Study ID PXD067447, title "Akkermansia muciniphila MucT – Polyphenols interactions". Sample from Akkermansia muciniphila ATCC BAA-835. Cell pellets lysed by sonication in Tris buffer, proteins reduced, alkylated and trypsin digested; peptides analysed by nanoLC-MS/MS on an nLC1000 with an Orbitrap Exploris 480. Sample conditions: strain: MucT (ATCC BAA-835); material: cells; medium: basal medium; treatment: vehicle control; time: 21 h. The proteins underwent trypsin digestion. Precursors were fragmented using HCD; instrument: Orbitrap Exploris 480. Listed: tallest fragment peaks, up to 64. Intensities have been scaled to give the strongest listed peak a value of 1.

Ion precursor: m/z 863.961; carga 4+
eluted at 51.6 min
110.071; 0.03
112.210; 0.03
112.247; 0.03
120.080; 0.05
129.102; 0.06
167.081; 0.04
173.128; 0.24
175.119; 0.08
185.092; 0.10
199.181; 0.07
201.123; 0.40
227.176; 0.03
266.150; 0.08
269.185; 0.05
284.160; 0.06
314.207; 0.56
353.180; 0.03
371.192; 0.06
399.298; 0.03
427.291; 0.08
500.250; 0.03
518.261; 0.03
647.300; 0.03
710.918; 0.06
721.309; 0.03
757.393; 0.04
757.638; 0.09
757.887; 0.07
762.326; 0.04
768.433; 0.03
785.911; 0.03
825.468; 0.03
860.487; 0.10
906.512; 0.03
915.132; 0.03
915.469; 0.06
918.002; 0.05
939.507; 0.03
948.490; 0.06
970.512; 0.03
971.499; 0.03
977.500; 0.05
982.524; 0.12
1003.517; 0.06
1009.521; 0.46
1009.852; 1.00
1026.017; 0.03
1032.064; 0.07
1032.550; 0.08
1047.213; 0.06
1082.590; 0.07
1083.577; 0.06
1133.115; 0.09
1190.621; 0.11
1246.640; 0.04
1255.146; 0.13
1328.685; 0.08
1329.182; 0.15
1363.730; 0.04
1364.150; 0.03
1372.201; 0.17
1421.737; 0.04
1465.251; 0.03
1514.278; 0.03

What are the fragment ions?
1009.852 y26^3+ isotope, 314.207 b3, 1009.521 y26^3+, 201.123 b2, 173.128 a2, 1372.201 y23^2+, 1329.182 y22^2+ isotope, 1255.146 y21^2+, 982.524 y16^2+, 1190.621 y20^2+, 185.092 internal-PS, 860.487 y7, 1133.115 y19^2+, 427.291 b4, 175.119 y1, 266.150 internal-PSV-H2O, 1328.685 y22^2+, 199.181 internal-II-CO, 1082.590 y18^2+, 1032.064 y17^2+, 371.192 internal-PSVS, 284.160 internal-PSV, 710.918 y11^2+, 1047.213 y27^3+, 915.469 y23^3+ isotope, 918.002 y15^2+, 120.080 imm(F), 167.081 internal-PS-H2O, 1246.640 y21-NH3^2+, 1421.737 y24^2+, 1465.251 y25^2+, 768.433 y12^2+, 227.176 internal-II, 915.132 y23^3+, 518.261 internal-PSVSF, 399.298 a4

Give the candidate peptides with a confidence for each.
SIIIPSVSFEDTTVEDAIDYLRKKSIELDR [almost certain]

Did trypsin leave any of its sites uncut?
3 (after R22, K23 and K24).

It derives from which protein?
Type II and III secretion system protein (Amuc_1098, B2UR39), residues 289 to 318.

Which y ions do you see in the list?
y1, y7, y11, y12, y15, y16, y17, y18, y19, y20, y21, y22, y23, y24, y25, y26 and y27.

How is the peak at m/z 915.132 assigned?
It is y23^3+ at m/z 915.132: the last 23 residues (SFEDTTVEDAIDYLRKKSIELDR), charge 3+.